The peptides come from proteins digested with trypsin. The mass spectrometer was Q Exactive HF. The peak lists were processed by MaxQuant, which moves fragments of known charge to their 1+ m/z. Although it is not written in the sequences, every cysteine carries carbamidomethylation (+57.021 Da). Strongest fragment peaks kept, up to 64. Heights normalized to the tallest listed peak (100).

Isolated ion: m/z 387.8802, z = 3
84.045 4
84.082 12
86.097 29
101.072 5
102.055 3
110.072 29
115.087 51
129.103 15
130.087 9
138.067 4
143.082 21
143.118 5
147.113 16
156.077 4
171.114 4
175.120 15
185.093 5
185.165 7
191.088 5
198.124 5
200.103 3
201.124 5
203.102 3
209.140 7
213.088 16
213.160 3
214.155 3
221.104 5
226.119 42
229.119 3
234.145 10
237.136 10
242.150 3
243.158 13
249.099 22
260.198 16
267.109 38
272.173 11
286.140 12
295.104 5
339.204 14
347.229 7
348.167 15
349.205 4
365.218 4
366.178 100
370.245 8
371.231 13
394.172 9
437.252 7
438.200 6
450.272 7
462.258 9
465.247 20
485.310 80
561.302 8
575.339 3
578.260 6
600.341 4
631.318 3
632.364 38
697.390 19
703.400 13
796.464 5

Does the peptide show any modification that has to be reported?
No reportable modification.

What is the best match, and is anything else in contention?
VEHVPDPQIK
Confidence: 0.99

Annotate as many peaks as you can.
84.045 = E-H2O immonium, 84.082 = K-NH3 immonium, 86.097 = L/I immonium, 101.072 = Q immonium, 102.055 = E immonium, 110.072 = H immonium, 129.103 = y1-H2O, 130.087 = y1-NH3, 147.113 = y1, 185.093 = internal-PD-CO, 198.124 = internal-PQ-CO, 201.124 = a2, 209.140 = internal-HV-CO, 213.088 = internal-PD, 214.155 = internal-QI-CO, 226.119 = internal-PQ, 229.119 = b2, 237.136 = internal-HV, 242.150 = internal-QI, 243.158 = y4²⁺, 249.099 = internal-EH-H2O, 260.198 = y2, 267.109 = internal-EH, 339.204 = internal-PQI, 348.167 = b3-H2O, 366.178 = b3, 370.245 = y3-H2O, 371.231 = y3-NH3, 437.252 = a4, 438.200 = internal-PDPQ, 465.247 = b4, 485.310 = y4, 600.341 = y5, 697.390 = y6, 796.464 = y7

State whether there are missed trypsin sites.
The peptide contains none.

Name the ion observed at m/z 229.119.
m/z 229.119 is b2: the first 2 residues (VE), charge 1+.